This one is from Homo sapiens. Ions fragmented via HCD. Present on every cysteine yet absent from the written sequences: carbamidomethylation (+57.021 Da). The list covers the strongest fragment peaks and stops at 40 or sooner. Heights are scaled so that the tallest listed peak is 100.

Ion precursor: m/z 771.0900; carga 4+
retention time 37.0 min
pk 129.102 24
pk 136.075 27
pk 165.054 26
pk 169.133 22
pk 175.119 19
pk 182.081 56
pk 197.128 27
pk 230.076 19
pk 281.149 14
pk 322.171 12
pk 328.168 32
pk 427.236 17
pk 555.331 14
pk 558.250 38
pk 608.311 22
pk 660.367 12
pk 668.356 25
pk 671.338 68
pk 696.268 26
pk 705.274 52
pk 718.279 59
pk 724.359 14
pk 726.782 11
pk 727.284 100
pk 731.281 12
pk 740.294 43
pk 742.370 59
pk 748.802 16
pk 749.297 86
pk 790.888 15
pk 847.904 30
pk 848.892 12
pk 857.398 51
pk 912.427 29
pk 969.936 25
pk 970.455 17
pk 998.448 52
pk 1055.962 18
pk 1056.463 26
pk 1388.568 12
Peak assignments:
182.081  y1+ +Y
281.149  y2+ +V
608.311  y5+ +PVM
668.356  y12++
847.904  y15++ +DED
912.427  y16++ +E
969.936  y17++ +D
998.448  y18++ +G
1055.962  y19++ +D
558.250  b5+
671.338  b6+ +L
742.370  b7+ +A
857.398  b8+ +D
724.359  b7-H2O+
169.133  PV-CO internal
197.128  PV internal
230.076  DN internal
328.168  PVM internal
427.236  PVMV internal
136.075  imm(Y)
1056.463  y19++ isotope
Top hit: KQGEDLADNDGDEDEDIRDSGAKPVMVY
Probability correct: 90%
Precursor error: -6.7 ppm; Matched intensity: 54%; Protein match: Neuroligin-3 (NLGN3, Q9NZ94); Protein positions: 178-205; Taxon: Homo sapiens; Precursor neutral mass: 3080.331 Da; Order not shown by the fragments: K1-D5, D14-D16, I17-K23, P24-M26